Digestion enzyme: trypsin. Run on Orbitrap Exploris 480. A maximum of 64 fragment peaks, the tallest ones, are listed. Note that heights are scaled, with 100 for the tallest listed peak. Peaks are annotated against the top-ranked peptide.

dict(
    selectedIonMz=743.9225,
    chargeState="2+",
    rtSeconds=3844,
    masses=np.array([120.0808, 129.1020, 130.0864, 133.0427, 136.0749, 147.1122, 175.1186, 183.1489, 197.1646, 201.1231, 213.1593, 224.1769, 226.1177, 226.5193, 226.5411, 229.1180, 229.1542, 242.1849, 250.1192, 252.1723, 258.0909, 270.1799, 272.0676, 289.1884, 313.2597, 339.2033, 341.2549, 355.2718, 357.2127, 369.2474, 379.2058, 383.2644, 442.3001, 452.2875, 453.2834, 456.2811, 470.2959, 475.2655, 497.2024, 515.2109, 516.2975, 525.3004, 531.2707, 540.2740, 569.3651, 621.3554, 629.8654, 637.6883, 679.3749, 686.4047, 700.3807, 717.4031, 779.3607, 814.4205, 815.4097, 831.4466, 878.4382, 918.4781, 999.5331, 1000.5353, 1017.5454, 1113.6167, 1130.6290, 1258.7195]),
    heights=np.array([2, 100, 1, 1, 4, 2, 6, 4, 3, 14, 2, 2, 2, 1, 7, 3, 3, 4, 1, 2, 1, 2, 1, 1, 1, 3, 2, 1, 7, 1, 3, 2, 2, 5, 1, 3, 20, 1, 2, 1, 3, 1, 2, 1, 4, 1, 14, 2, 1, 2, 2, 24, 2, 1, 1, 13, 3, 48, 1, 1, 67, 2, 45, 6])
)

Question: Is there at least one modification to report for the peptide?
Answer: No.

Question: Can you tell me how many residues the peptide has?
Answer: It contains 13 residues.

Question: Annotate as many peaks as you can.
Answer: 120.0808 immonium F; 175.1186 y(1); 201.1231 a(2); 213.1593 IV internal; 226.1177 PQ internal; 229.1180 b(2); 242.1849 IK internal; 339.2033 b(3)-H2O; 341.2549 KIV internal; 355.2718 IKI internal; 357.2127 b(3); 379.2058 y(3); 442.3001 a(4); 452.2875 b(4)-H2O; 470.2959 b(4); 475.2655 y(4)-NH3; 569.3651 b(5); 621.3554 y(11)-NH3^2+; 629.8654 y(11)^2+; 686.4047 y(12)^2+; 700.3807 y(6)-NH3; 717.4031 y(6); 814.4205 y(7)-NH3; 831.4466 y(7); 918.4781 y(8); 999.5331 y(9)-H2O; 1000.5353 y(9)-H2O iso1; 1017.5454 y(9); 1130.6290 y(10); 1258.7195 y(11)

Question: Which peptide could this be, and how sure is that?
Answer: DIKIVSNPQLGFR
ID confidence: 0.99

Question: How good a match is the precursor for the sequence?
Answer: We calculate m/z 743.9225, so the error is +0.1 ppm.

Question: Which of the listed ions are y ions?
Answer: y1, y3, y6, y7, y8, y9, y10, y11 and y12.

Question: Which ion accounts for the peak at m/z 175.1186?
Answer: mz=175.1186; ion=y(1); description=the last residue (R), charge 1+